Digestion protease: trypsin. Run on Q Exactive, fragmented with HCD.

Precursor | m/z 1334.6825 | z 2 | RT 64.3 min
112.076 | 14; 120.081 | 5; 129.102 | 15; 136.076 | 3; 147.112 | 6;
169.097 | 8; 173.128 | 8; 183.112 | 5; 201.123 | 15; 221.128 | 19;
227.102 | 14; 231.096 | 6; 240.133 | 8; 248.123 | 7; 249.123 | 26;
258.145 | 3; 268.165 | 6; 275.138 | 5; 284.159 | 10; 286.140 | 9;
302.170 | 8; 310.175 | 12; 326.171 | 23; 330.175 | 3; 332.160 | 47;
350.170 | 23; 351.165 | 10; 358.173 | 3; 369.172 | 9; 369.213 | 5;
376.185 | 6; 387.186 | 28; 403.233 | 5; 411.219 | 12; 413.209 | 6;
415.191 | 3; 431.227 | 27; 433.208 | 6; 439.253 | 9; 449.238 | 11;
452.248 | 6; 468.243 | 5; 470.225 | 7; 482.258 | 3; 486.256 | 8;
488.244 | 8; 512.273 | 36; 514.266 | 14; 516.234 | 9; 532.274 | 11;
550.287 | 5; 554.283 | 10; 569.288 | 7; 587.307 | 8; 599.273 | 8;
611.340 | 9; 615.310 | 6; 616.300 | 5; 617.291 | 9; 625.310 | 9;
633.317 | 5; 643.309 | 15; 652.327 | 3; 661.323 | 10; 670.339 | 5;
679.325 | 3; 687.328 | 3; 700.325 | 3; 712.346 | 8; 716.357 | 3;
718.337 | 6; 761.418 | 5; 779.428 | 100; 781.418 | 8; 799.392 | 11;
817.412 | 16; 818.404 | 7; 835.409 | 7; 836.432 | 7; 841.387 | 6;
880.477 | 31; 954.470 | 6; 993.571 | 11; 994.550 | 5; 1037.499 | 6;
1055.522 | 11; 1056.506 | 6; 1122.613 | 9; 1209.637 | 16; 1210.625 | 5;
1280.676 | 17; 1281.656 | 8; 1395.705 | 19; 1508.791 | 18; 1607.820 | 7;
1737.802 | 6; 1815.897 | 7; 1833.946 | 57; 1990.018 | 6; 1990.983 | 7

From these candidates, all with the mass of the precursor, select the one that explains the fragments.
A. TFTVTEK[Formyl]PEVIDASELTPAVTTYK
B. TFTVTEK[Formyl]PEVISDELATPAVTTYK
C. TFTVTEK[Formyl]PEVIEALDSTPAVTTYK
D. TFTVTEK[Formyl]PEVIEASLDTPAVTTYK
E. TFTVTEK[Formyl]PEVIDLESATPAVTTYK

A = TFTVTEK[Formyl]PEVIDASELTPAVTTYK.

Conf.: strong
Fragment assignments: 779.43 (y7), 1833.95 (y17), 332.16 (b3-18), 512.27 (y4), 880.48 (y8), 387.19 (int TEK[Formyl]), 431.23 (b4-18), 249.12 (b2), 326.17 (int PEV), 350.17 (b3), 221.13 (a2), 1395.71 (y13), 1508.79 (y14), 1280.68 (y12), 817.41 (b7-18), 1209.64 (y11), 129.10 (y1-18), 201.12 (int TV), 227.10 (int PE), 411.22 (y3), 310.18 (y2), 449.24 (b4), 532.27 (b5-18), 993.57 (y9), 554.28 (int PEVID), 661.32 (b6-18), 284.16 (int TVT-18), 611.34 (y5), 1122.61 (y10), 439.25 (int PEVI), 286.14 (int EK[Formyl]), 169.10 (int PA), 173.13 (int TV-28), 486.26 (int VTEK[Formyl]), 302.17 (int TVT), 835.41 (b7), 818.40 (b7-17), 231.10 (int TE), 268.17 (int PAV), 1990.02 (y18), 147.11 (y1), 761.42 (y7-18), 550.29 (b5), 1210.63 (y22^2), 120.08 (imm F), 369.21 (int TPAV), 183.11 (int TV-18), 136.08 (imm Y), 482.26 (int K[Formyl]PEV), 679.33 (b6), 258.15 (int EK[Formyl]-28)